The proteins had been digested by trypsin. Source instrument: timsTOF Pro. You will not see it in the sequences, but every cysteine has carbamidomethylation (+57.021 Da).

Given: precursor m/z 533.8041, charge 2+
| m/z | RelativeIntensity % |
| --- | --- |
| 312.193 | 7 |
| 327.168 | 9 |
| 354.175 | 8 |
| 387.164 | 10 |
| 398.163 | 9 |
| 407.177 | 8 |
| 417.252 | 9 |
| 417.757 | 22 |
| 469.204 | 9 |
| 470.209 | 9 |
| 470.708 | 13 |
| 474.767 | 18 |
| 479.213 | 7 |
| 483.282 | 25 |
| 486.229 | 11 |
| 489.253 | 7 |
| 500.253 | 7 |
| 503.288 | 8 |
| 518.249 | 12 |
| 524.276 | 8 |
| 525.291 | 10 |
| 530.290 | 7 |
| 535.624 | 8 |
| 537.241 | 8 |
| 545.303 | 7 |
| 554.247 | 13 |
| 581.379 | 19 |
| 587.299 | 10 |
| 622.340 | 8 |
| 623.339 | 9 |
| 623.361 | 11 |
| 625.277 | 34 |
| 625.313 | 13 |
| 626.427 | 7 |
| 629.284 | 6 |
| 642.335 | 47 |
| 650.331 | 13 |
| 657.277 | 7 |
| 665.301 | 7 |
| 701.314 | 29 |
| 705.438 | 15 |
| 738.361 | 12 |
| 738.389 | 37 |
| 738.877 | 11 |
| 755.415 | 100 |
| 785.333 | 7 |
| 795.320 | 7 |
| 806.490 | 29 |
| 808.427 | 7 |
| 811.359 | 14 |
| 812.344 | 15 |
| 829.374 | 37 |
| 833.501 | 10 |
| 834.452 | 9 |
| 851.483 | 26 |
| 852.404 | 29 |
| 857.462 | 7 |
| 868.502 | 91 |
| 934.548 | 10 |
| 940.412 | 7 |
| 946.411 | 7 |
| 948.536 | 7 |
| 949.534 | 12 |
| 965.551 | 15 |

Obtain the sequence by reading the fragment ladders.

At charge 2+, a precursor m/z of 533.8041 gives a neutral mass of 1065.594 Da.

y ladder (C-terminus first), start = water + proton (19.018):
y ion 486.229: +467.211 = an unread stretch
y ion 642.335: +156.106 = R
y ion 755.415: +113.080 = L/I
y ion 868.502: +113.087 = L/I
y ion 965.551: +97.049 = P
Final y -> MH+: 101.05 = T

The b ladder begins at 1.007 (a proton) and is read from the N-terminus:
b ion 312.193: +311.186 = an unread stretch
b ion 581.379: +269.186 = tentatively L/I + R, order unknown
b ion 806.490: +225.111 = tentatively P + Q, order unknown
b ion 934.548: +128.058 = Q
What remains between the final b ion and the whole peptide (MH+, less water)? 114.04 = N

So far the sequence reads TPLLR[gap 225.111]QN, with masses in place of the unread parts. L stands for leucine or isoleucine, which have the same mass.

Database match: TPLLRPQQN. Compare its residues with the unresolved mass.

225.111: PQ, 225.111 by calculation
Total: 1065.593 Da calculated, 1065.594 Da from the precursor.

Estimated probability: 99%
Fragment annotation: 312.193 b3, 354.175 PQQ internal, 469.204 y4-NH3, 474.767 y8-NH3++, 483.282 y8++, 486.229 y4, 525.291 precursor-NH3++, 581.379 b5, 625.313 y5-NH3, 642.335 y5, 705.438 PLLRPQ internal, 738.389 y6-NH3, 755.415 y6, 806.490 b7, 851.483 y7-NH3, 868.502 y7, 934.548 b8, 948.536 y8-NH3, 965.551 y8